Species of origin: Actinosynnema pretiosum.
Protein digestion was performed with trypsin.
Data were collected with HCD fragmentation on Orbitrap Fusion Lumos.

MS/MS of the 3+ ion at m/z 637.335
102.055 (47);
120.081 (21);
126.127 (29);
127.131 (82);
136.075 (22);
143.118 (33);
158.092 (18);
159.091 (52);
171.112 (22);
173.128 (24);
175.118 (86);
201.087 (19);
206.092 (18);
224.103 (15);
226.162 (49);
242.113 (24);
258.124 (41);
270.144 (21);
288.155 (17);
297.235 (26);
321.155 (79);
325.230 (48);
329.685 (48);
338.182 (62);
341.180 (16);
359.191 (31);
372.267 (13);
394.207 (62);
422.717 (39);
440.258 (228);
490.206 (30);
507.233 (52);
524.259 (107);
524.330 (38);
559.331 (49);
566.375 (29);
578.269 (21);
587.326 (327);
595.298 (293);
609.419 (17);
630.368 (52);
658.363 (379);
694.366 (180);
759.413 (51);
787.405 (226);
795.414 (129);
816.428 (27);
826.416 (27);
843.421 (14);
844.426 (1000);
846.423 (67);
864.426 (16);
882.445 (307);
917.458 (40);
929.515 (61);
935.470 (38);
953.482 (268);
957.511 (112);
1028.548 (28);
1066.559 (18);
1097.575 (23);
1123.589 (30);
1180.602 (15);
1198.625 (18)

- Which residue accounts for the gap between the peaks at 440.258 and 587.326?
  The match is phenylalanine (F): gap 147.068, residue mass 147.068.

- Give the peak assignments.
    175.118 y1
  338.182 y2
  524.259 y3
  595.298 y4
  694.366 y5
  795.414 y6
  882.445 y7
  953.482 y8
  1066.559 y9
  1123.589 y10
  325.230 b3
  440.258 b4
  587.326 b5
  658.363 b6
  329.685 b6++
  787.405 b7
  394.207 b7++
  844.426 b8
  422.717 b8++
  957.511 b9
  1028.548 b10
  158.092 y1-NH3
  321.155 y2-NH3
  507.233 y3-NH3
  578.269 y4-NH3
  864.426 y7-H2O
  935.470 y8-H2O
  826.416 b8-H2O
  1097.575 b11-H2O
  1198.625 b12-H2O
  297.235 a3
  559.331 a5
  630.368 a6
  759.413 a7
  816.428 a8
  929.515 a9
  201.087 int. AE
  258.124 int. AW
  288.155 int. STV
  102.055 Imm-E
  120.081 Imm-F
  136.075 Imm-Y
  159.091 Imm-W

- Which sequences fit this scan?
  PKVDFAEGLASTVAWYR (confidence 90%)